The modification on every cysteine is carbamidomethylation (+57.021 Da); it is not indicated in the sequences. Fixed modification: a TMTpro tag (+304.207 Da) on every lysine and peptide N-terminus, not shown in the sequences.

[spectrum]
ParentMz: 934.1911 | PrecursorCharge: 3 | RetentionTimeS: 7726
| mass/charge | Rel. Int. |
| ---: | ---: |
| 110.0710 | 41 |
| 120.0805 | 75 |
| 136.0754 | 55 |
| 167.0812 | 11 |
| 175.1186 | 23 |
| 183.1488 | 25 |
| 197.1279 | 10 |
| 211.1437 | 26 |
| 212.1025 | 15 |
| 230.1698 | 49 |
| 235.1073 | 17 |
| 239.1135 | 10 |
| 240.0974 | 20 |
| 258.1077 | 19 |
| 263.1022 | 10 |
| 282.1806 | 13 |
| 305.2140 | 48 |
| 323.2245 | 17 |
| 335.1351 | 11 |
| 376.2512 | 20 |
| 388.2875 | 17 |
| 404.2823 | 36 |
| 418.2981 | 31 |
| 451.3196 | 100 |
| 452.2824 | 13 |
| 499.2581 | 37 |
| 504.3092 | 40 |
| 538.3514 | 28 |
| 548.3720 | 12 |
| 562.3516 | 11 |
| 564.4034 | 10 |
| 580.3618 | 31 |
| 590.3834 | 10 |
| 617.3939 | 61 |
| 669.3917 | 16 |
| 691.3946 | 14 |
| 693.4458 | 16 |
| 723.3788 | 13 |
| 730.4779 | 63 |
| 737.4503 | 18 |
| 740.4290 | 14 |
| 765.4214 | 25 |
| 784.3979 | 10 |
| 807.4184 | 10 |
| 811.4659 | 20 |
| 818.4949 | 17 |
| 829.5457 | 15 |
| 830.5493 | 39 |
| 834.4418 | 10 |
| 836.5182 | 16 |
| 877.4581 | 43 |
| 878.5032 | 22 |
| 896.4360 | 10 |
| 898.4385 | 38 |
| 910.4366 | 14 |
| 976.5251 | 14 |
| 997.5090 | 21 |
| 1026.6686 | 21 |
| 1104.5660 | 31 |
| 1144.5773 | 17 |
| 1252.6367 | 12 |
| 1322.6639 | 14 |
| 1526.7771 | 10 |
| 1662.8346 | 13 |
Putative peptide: M(ox)NFANVFIGANPLAVDLLEK
Estimated probability: 0.90
Modifications: oxidation on M1
Calculated mass: 2799.5490 Da
Intensity explained: 25%
Bond coverage: 7 of 19
Order taken from the database: M1-A4, I8-L17
Peaks accounted for:
120.0805  imm F
282.1806  internal PLA
305.2140  tag ion
451.3196  y1
562.3516  y2-H2O
580.3618  y2
693.4458  y3
784.3979  b4
834.4418  b5-CH4SO
898.4385  b5
997.5090  b6
1144.5773  b7

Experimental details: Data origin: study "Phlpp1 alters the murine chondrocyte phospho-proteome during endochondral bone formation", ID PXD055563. Organism of origin: Mus musculus. Sample details: material: chondrocytes; extract: total protein (unenriched); fraction: 05. Proteolysis: trypsin. Instrument used: Orbitrap Fusion Lumos.